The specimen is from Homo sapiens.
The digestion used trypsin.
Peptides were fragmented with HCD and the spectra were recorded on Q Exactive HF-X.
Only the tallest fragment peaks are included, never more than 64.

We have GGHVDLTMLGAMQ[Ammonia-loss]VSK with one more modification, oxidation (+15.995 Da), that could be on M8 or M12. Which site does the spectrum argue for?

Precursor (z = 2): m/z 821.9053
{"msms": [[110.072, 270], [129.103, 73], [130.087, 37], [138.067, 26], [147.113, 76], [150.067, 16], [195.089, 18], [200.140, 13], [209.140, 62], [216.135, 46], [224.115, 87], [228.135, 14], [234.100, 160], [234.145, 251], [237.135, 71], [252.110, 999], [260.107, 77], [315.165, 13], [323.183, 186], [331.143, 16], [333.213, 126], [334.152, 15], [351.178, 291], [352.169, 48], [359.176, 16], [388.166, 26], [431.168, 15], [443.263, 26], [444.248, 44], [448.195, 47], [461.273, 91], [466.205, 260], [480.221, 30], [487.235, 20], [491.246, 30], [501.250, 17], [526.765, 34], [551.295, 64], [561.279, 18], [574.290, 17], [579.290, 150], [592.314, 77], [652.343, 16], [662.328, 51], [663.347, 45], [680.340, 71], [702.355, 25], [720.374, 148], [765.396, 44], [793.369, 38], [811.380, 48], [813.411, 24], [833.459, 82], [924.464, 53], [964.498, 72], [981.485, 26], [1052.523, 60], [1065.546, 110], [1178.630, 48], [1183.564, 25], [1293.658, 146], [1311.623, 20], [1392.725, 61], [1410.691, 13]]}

The site is M12: GGHVDLTMLGAM[Oxidation]Q[Ammonia-loss]VSK. There is a fit between b8 at 811.380, b9 at 924.464 and b11 at 1052.523 and M12, and none between b8 at 811.380, b9 at 924.464 and b11 at 1052.523 and M8.

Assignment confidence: probable
What each peak is:
147.113 y1
234.145 y2
333.213 y3
444.248 y4
252.110 b3
351.178 b4
466.205 b5
579.290 b6
680.340 b7
811.380 b8
924.464 b9
981.485 b10
491.246 b10²⁺
1052.523 b11
526.765 b11²⁺
129.103 y1-H2O
130.087 y1-NH3
216.135 y2-H2O
234.100 b3-H2O
448.195 b5-H2O
561.279 b6-H2O
793.369 b8-H2O
224.115 a3
323.183 a4
551.295 a6
652.343 a7
195.089 GH internal
209.140 HV-CO internal
237.135 HV internal
110.072 H immonium